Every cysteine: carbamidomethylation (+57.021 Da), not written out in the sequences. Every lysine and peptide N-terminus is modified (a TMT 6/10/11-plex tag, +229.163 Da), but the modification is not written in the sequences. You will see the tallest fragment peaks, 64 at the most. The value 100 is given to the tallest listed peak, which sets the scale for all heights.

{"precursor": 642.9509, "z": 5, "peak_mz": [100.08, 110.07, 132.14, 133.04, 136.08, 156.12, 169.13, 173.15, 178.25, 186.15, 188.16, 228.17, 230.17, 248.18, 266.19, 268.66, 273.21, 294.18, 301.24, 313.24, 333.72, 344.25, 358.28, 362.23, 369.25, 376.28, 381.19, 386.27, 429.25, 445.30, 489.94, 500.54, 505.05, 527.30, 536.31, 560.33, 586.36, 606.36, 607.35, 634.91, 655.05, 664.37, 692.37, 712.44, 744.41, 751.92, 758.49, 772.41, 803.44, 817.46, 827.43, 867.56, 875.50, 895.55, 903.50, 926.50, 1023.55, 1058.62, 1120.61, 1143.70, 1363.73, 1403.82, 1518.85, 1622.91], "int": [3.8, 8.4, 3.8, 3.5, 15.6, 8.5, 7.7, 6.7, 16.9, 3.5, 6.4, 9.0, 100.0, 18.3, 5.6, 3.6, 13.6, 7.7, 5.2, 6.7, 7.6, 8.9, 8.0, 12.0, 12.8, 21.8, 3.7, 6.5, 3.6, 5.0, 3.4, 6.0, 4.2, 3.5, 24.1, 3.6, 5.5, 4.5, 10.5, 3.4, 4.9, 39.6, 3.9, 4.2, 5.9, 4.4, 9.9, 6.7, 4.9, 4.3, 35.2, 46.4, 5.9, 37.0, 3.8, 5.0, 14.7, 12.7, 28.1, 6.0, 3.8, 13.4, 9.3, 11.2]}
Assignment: RPM[Oxidation]GQM[Oxidation]KPDDSKPPVYGACK
Match confidence: high
Not ruled out: -
Theoretical neutral mass: 3209.7171 Da
Precursor error: +0.3 ppm
Precursor neutral mass: 3209.718 Da
Matched peaks: 136.08 Imm-Y | 230.17 cleaved tag | 268.66 y2++ | 294.18 int PPV | 358.28 a1 | 376.28 y1 | 386.27 b1 | 536.31 y2 | 560.33 int DSK | 607.35 y3 | 664.37 y4 | 772.41 int PDDSK | 827.43 y5 | 926.50 y6 | 1023.55 y7 | 1120.61 y8

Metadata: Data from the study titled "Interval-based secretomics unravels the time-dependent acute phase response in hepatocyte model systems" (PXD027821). Material from Homo sapiens was analysed. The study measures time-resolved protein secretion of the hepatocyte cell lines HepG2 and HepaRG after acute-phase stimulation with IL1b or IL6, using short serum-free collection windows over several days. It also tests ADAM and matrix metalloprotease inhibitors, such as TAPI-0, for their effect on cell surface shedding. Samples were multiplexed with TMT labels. The sample was digested using trypsin. Data acquired on Q Exactive.